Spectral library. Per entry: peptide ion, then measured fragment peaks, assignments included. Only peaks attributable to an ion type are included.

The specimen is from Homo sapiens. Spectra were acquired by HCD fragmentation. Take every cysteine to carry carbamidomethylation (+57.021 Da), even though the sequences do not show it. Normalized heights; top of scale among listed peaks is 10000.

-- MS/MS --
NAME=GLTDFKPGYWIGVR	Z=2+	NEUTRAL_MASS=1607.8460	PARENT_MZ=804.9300
Mass	I	label
120.0811	673	imm F
136.0761	925	imm Y
143.1182	432	a2
171.1130	308	b2
175.1198	624	y1
276.1716	1154	int. FK
331.2100	695	y3
364.1508	285	int. TDF
369.1772	598	b4-H2O
387.1885	704	b4
444.2957	384	y4
488.2523	538	int. DFKP
506.2586	699	a5
516.2420	701	b5-H2O
534.2515	1959	b5
538.3043	323	y9(2+)
611.8420	424	y10(2+)
630.3746	665	y5
662.3488	165	b6
793.4445	237	y6
947.5120	10000	y8
1075.6060	1068	y9
1222.6771	587	y10
1337.6980	263	y11
How sure: secure, 99%

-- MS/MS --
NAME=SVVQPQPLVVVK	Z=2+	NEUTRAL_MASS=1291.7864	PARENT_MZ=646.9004
Mass	I	label
129.1025	609	y1-H2O
130.0869	277	y1-NH3
147.1131	531	y1
159.1130	3206	a2
183.1492	289	int. PL-CO
185.1648	122	int. LV-CO
187.1078	4688	b2
200.1401	126	int. VQ-CO
211.1442	416	int. PL
213.1602	127	int. LV
226.1186	1288	int. QP
228.1345	2981	int. VQ
246.1815	264	y2
268.1650	246	b3-H2O
286.1766	1782	b3
310.2120	798	int. PLV
345.2493	604	y3
409.2813	808	int. PLVV
414.2330	474	b4
436.2553	544	int. PQPL
440.2873	1251	y8(2+)
444.3173	292	y4
508.3507	493	int. PLVVV
535.3256	1075	int. PQPLV
634.3932	1306	int. PQPLVV
654.4553	3281	y6
765.4857	331	y7-NH3
782.5093	296	y7
879.5671	10000	y8
990.6029	1544	y9-NH3
1007.6177	505	y9
1106.6995	603	y10
How sure: secure, 99%

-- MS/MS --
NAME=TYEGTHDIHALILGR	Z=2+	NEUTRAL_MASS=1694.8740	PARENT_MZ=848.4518
Mass	I	label
110.0731	2639	imm H
136.0775	1066	imm Y
175.1212	2014	y1
209.1055	538	int. HA
215.1168	464	y2-NH3
232.1433	3463	y2
237.1264	7889	a2
253.0966	1900	int. HD
265.1214	3343	b2
293.1163	641	int. YE
322.1909	608	int. IHA
328.2026	754	y3-NH3
345.2288	4596	y3
354.1460	554	int. THD
366.1830	737	int. HDI
394.1677	752	b3
411.1682	1456	int. GTHD
435.2747	568	int. IHAL
451.1893	525	b4
458.3142	3429	y4
534.2275	676	b5-H2O
571.3996	3478	y5
572.8411	2644	y10(2+)
623.3635	870	y11(2+)
642.4384	5512	y6
651.8759	3083	y12(2+)
661.3052	1348	a6
671.2861	1232	b6-H2O
689.2957	1538	b6
707.3967	1346	y13-H2O(2+)
707.8931	1755	y13-H2O(2+) 13C
716.4009	1972	y13(2+)
716.8969	2367	y13(2+) 13C
779.4986	10000	y7
786.3077	659	b7-H2O
797.9253	711	y14(2+)
798.4292	809	y14(2+) 13C
804.3253	5231	b7
839.4512	2202	prec-H2O(2+)
839.9505	3039	prec-H2O(2+) 13C
889.4197	627	a8
892.5848	7019	y8
917.4112	2559	b8
1007.6116	7642	y9
1054.4749	1512	b9
1125.5143	1113	b10
1144.6736	4497	y10
1238.5930	1578	b11
1245.7233	676	y11
1302.7419	2424	y12
1351.6820	1087	b12
1431.7938	1603	y13
How sure: secure, 99%

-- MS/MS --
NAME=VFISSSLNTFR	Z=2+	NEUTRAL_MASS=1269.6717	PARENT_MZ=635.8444
Mass	I	label
120.0813	4258	imm F
173.1287	379	int. IS-CO
175.1196	498	y1
201.1240	1076	int. IS
219.1497	8892	a2
233.1652	669	int. FI-CO
247.1446	10000	b2
261.1609	382	int. FI
322.1887	570	y2
348.1926	257	int. FIS
360.2290	1060	b3
403.7106	336	y7-H2O(2+)
423.2359	557	y3
429.2525	429	b4-H2O
447.2627	464	b4
537.2798	1636	y4
650.3649	1339	y5
737.3942	2250	y6
806.4213	242	y7-H2O
824.4281	3982	y7
893.4543	538	y8-H2O
894.4393	476	y8-NH3
911.4601	9683	y8
1006.5383	320	y9-H2O
1007.5250	305	y9-NH3
1024.5447	6387	y9
1171.6171	387	y10
How sure: secure, 99%

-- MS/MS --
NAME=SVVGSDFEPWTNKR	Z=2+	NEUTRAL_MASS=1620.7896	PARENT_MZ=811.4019
Mass	I	label
120.0812	1338	imm F
159.0920	418	imm W
159.1131	4460	a2
175.1193	3098	y1
187.1081	6021	b2
226.1194	451	int. VGS-H2O
244.1296	556	int. VGS
286.1769	1008	b3
343.1987	417	b4
359.1566	1136	int. VGSD
417.2580	433	y3
518.3055	851	y4
640.3074	728	y10(2+)
668.8185	1694	y11(2+)
704.3868	513	y5
709.3430	657	y12-H2O(2+)
718.3528	3628	y12(2+)
784.4110	462	y6-NH3
801.4377	10000	y6
930.4806	3723	y7
1077.5490	2360	y8
1192.5757	1617	y9
1279.6089	1440	y10
1336.6309	4463	y11
1435.6996	1663	y12
How sure: secure, 99%

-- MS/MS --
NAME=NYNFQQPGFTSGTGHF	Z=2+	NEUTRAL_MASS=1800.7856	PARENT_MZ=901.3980
Mass	I	label
110.0710	884	imm H
120.0805	1570	imm F
136.0756	1984	imm Y
195.0876	803	int. GH
234.1235	1514	int. NF-CO
250.1183	5273	a2
257.1242	792	int. QQ
261.0866	1180	b2-NH3
262.1186	1151	int. NF
276.1340	979	int. FQ
278.1132	7510	b2
303.1447	1932	y2
353.1552	445	int. GTGH
360.1656	1060	y3
374.1449	390	b3-H2O
375.1294	1356	b3-NH3
390.1762	1313	int. NFQ
392.1560	3381	b3
404.1899	458	int. FQQ
425.1803	525	int. YNF
461.2131	841	y4
511.2289	416	a4
518.2346	1831	y5
539.2236	1987	b4
559.2539	428	y11-H2O(2+)
605.2676	2462	y6
650.2538	483	b5-NH3
667.2785	581	b5
688.2994	498	y7-H2O
706.3141	2196	y7
778.3129	529	b6-NH3
853.3777	591	y8
910.4009	1250	y9
989.4448	1440	y10-H2O
1007.4571	10000	y10
1117.5037	1055	y11-H2O
1118.4902	1985	y11-NH3
1246.5541	859	y12-NH3
1410.6486	783	y13
How sure: secure, 99%